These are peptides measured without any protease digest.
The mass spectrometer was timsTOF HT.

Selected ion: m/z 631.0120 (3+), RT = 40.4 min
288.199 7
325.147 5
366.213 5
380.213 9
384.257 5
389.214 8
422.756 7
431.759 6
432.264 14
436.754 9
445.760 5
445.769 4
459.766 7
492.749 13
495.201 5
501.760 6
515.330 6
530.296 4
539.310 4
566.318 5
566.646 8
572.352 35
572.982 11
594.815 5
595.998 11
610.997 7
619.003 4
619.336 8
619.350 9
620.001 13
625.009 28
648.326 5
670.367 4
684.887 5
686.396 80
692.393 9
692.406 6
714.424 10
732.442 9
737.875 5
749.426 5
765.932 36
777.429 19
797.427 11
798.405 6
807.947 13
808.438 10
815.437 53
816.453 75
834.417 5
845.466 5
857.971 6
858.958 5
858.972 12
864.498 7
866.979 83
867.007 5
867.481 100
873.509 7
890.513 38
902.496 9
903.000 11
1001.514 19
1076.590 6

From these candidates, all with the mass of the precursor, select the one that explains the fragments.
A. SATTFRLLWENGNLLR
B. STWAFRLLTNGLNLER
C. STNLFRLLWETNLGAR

A

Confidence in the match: secure
Ion assignments: 288.199 y2 +LR, 515.330 y4 +NL, 572.352 y5 +G, 686.396 y6 +N, 815.437 y7 +E, 1001.514 y8 +W, 692.393 y11 2+ +RLL, 765.932 y12 2+ +F, 816.453 y13 2+ +T, 866.979 y14 2+ +T, 902.496 y15 2+ +A, 777.429 b7, 389.214 b7 2+, 890.513 b8 +L, 445.760 b8 2+, 1076.590 b9 +W, 858.958 b15 2+, 384.257 y3-NH3, 797.427 y7-H2O, 798.405 y7-NH3, 492.749 y8-NH3 2+, 807.947 y13-NH3 2+, 857.971 y14-H2O 2+, 380.213 b7-H2O 2+, 436.754 b8-H2O 2+, 594.815 b10-NH3 2+, 749.426 a7, 625.009 p-H2O 3+, 867.481 y14 2+ iso1, 903.000 y15 2+ iso1